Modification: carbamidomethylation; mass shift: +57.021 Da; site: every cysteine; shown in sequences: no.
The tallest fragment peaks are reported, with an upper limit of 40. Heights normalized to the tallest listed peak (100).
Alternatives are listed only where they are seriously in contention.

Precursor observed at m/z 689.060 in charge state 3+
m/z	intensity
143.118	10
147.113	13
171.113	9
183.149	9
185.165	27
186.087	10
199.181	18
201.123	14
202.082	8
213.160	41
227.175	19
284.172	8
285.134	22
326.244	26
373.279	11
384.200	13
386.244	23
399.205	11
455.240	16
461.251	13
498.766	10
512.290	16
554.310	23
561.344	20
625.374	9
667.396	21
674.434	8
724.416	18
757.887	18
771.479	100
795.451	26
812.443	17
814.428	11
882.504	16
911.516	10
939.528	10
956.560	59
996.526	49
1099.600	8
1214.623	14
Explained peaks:
143.118 → VA-CO internal
147.113 → y(1)
171.113 → VA internal
185.165 → VL-CO internal
186.087 → GQ internal
199.181 → LL-CO internal
202.082 → SGG internal
213.160 → VL internal
227.175 → LL internal
285.134 → b(2)
373.279 → y(3)
384.200 → b(3)
386.244 → y(7)^2
399.205 → PLGM internal
455.240 → b(4)
461.251 → b(10)-H2O^2
498.766 → b(11)^2
512.290 → PLGML internal
554.310 → b(5)
561.344 → y(5)
625.374 → PLGMLL internal
667.396 → b(6)
674.434 → y(6)
724.416 → b(7)
771.479 → y(7)
795.451 → b(8)
882.504 → y(8)-NH3
939.528 → y(9)-NH3
956.560 → y(9)
996.526 → b(11)
Possible sequences:
1) FHVAVLGASGGIGQPLGMLLK [99%]
Calculated mass: 2064.1554 Da; Source protein: Malate dehydrogenase, mitochondrial (PSYICH_LOCUS11375, A0A9P0D411); Location: 33-53; Taxon: Psylliodes chrysocephalus; Neutral mass: 2064.158 Da; Cleavage: one end was not made by the enzyme; Order not fixed by the main ion series: F1-H2, S9-G11, G13-Q14, G17-M18

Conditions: Taxonomy: Psylliodes chrysocephalus. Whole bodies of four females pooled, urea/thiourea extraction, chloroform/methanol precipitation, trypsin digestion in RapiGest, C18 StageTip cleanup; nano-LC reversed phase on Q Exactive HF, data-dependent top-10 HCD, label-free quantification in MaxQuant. Sample details: material: whole body, adult females (pool of 4). Protein digestion was performed with trypsin. Ion dissociation was performed by HCD.